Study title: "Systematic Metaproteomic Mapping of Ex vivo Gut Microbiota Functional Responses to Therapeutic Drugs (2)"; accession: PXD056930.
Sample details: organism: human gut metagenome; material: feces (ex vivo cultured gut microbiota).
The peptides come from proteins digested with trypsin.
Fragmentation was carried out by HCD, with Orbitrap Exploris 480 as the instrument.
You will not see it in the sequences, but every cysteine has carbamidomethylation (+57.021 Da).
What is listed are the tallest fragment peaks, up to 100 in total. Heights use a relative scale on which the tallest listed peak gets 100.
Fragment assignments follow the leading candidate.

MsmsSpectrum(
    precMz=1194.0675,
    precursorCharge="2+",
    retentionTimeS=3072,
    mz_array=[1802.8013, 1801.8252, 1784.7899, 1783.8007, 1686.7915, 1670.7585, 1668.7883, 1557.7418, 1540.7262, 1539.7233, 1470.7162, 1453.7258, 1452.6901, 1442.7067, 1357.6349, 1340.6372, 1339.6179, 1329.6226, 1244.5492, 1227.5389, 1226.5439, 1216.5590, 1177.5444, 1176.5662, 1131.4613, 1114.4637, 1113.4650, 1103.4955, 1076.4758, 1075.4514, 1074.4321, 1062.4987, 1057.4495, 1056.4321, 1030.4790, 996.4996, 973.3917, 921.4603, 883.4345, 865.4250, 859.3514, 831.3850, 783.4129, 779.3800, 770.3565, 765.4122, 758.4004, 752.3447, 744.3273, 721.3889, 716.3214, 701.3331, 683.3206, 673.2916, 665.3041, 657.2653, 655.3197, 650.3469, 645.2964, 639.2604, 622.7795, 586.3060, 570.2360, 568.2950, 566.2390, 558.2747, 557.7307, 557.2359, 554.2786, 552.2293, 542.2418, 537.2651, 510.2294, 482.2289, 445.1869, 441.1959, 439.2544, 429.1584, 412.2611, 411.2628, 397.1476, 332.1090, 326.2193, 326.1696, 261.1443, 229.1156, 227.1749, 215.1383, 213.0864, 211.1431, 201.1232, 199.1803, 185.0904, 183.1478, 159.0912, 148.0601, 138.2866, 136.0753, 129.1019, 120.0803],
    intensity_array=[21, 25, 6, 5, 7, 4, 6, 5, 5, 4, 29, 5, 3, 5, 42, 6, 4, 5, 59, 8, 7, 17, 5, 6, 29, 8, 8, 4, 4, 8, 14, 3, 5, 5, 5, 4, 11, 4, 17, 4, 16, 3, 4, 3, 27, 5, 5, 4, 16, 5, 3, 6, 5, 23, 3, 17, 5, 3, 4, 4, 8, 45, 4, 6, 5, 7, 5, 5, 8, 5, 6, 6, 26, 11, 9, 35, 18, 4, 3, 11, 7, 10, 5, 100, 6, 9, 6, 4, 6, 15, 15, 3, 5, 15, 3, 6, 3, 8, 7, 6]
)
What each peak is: 136.0753 imm. Y | 148.0601 y(1) | 183.1478 PL-CO internal | 185.0904 DP-CO internal | 199.1803 II-CO internal | 201.1232 LS internal | 211.1431 PL internal | 213.0864 DP internal | 227.1749 II internal | 229.1156 LD internal | 261.1443 y(2) | 326.1696 DPL internal | 332.1090 SED internal | 397.1476 b(4) | 429.1584 SEDP internal | 439.2544 PLDI internal | 441.1959 DPLD internal | 510.2294 b(5) | 557.2359 b(11)-H2O²⁺ | 557.7307 b(11)-NH3²⁺ | 566.2390 b(11)²⁺ | 568.2950 y(5)-H2O | 586.3060 y(5) | 622.7795 b(12)²⁺ | 645.2964 a(6) | 673.2916 b(6) | 683.3206 y(6)-H2O | 701.3331 y(6) | 744.3273 b(7) | 779.3800 b(15)²⁺ | 859.3514 b(8) | 973.3917 b(9) | 1030.4790 y(9) | 1056.4321 b(10)-H2O | 1074.4321 b(10) | 1113.4650 b(11)-H2O | 1114.4637 b(11)-H2O+i | 1131.4613 b(11) | 1216.5590 a(12) | 1226.5439 b(12)-H2O | 1227.5389 b(12)-NH3 | 1244.5492 b(12) | 1339.6179 b(13)-H2O | 1357.6349 b(13) | 1452.6901 b(14)-H2O | 1470.7162 b(14) | 1539.7233 b(15)-H2O | 1540.7262 b(15)-NH3 | 1557.7418 b(15) | 1668.7883 b(16)-H2O | 1686.7915 b(16) | 1783.8007 b(17)-H2O | 1784.7899 b(17)-NH3 | 1801.8252 b(17)
Best match: SGDHLYADNTGIILSEDPLDIE (99%)
Mods: none | Molecular formula: C103H159N25O40 | Mass error: +1.2 ppm | Explained intensity: 72% | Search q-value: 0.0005 | Peptide ends: one end was not made by the enzyme